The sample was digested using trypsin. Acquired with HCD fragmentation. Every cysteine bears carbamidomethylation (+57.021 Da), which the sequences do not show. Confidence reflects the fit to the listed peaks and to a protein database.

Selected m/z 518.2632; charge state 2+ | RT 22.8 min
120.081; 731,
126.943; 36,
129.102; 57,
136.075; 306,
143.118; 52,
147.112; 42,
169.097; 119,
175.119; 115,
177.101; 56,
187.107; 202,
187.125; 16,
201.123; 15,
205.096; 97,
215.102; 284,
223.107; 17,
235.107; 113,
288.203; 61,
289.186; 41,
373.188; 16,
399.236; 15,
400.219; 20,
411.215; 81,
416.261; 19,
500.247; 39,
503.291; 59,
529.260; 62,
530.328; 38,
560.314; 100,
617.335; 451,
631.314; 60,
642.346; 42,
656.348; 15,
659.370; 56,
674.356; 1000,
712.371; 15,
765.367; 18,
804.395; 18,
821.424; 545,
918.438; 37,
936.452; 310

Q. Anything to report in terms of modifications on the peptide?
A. Nope.

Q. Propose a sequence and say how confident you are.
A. VDFGGGSQLR [99%]

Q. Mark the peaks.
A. 120.081 [immonium F], 175.119 [y1], 177.101 [int FG-CO], 187.107 [a2], 205.096 [int FG], 215.102 [b2], 288.203 [y2], 399.236 [y3-NH3], 411.215 [y8^2], 416.261 [y3], 503.291 [y4], 560.314 [y5], 617.335 [y6], 656.348 [y7-H2O], 674.356 [y7], 804.395 [y8-NH3], 821.424 [y8], 918.438 [y9-H2O], 936.452 [y9]

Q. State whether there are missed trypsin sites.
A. Missed sites: 0.